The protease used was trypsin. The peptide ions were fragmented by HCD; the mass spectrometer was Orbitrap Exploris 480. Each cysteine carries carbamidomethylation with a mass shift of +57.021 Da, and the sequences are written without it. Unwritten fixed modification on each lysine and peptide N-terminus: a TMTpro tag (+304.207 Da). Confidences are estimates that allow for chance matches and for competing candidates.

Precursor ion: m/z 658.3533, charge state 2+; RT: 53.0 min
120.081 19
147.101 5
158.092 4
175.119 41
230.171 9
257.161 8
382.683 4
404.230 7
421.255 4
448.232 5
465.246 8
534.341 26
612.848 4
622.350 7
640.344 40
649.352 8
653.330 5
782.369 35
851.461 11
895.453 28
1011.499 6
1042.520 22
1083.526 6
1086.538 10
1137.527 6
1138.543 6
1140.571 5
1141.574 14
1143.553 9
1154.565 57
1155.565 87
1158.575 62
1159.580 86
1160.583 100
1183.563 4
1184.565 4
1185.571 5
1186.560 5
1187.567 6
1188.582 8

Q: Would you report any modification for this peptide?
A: None.

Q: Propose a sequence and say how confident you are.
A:
1. CSTELFVR	0.99

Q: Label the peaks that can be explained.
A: y(1) = 175.119, b(4) = 782.369, b(5) = 895.453, y(4) = 534.341, b(6) = 1042.520, imm F = 120.081, y(7) = 851.461, precursor-H2O 2+ = 649.352, b(1) = 465.246, y(2)-NH3 = 257.161, y(3)-NH3 = 404.230, b(3) = 653.330, y(3) = 421.255, y(1)-NH3 = 158.092

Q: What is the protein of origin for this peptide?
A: Myosin-binding protein C, slow-type (MYBPC1, Q00872), residues 331 to 338.

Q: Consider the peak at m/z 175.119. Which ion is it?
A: m/z 175.119 corresponds to y(1), i.e. the last residue (R), charge 1+.

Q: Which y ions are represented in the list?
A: y1, y3, y4 and y7.

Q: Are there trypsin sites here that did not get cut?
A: Zero.